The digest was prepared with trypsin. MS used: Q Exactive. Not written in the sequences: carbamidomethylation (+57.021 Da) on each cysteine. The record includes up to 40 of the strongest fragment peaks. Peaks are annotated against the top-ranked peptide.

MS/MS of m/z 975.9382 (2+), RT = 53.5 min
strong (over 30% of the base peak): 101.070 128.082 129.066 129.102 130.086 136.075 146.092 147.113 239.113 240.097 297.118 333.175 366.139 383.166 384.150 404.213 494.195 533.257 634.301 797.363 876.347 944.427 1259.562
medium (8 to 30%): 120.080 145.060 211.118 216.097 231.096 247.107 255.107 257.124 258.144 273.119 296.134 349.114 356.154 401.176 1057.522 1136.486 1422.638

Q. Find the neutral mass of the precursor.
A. With 1.00728 as the proton mass, (m/z − 1.00728) × 2 = 1949.862 Da.

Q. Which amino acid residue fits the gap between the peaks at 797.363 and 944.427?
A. The difference is 147.064, which corresponds to phenylalanine (F), residue mass 147.068.

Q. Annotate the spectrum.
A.
m/z 147.113: y1 +K
m/z 333.175: y3 +GE
m/z 404.213: y4 +A
m/z 533.257: y5 +E
m/z 634.301: y6 +T
m/z 797.363: y7 +Y
m/z 944.427: y8 +F
m/z 1057.522: y9 +I
m/z 1259.562: y11 +SD
m/z 1422.638: y12 +Y
m/z 257.124: b2 +QQ
m/z 401.176: b4 +GS
m/z 129.102: y1-H2O
m/z 130.086: y1-NH3
m/z 258.144: y2-H2O
m/z 239.113: b2-H2O
m/z 240.097: b2-NH3
m/z 296.134: b3-H2O
m/z 297.118: b3-NH3
m/z 383.166: b4-H2O
m/z 384.150: b4-NH3
m/z 876.347: b8-H2O
m/z 1136.486: b10-H2O
m/z 101.070: a1
m/z 129.066: int. AG
m/z 145.060: int. GS
m/z 216.097: int. SQ
m/z 231.096: int. TE
m/z 255.107: int. QGS-H2O
m/z 273.119: int. QGS
m/z 120.080: imm(F)
m/z 136.075: imm(Y)

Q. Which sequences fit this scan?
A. {"QQGSQYSDIFYTEAGEK": "99%"}

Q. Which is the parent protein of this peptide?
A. Uncharacterized protein (HMPREF9195_01359, A0AA87TGH2, Treponema medium), residues 277 to 293.